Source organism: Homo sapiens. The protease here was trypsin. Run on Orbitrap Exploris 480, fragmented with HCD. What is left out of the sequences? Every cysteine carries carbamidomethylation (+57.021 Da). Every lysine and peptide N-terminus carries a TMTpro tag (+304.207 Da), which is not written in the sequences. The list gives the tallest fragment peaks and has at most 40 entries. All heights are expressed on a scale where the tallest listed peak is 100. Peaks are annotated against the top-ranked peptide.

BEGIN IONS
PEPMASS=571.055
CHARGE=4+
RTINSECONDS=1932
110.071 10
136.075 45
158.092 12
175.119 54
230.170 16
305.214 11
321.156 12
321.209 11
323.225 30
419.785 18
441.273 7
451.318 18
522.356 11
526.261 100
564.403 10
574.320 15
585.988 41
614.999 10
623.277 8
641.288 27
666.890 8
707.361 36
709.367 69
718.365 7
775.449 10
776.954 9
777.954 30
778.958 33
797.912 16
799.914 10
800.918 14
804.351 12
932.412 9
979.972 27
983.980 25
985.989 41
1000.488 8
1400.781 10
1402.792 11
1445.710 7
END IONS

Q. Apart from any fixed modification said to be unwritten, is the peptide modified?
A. Yes; deamidation on N9.

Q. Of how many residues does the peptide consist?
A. A total of 13 residues.

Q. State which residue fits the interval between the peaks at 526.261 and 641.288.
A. Taking the difference yields 115.027, in agreement with asparagine (N) with deamidation, residue mass 115.027.

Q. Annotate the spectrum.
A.
136.075 Imm-Y
158.092 y1-NH3
175.119 y1
305.214 tag ion
321.156 y2-NH3
419.785 b2 2+
526.261 y4
585.988 b9 3+
614.999 b10 3+
623.277 y5-H2O
641.288 y5
666.890 b6-NH3 2+
804.351 y6
932.412 y7

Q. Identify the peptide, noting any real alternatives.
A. TKPREEQYN[Deamidated]STYR
ID confidence: 99%

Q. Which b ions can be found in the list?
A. b2, b9 and b10.

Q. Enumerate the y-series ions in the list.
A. y1, y4, y5, y6 and y7.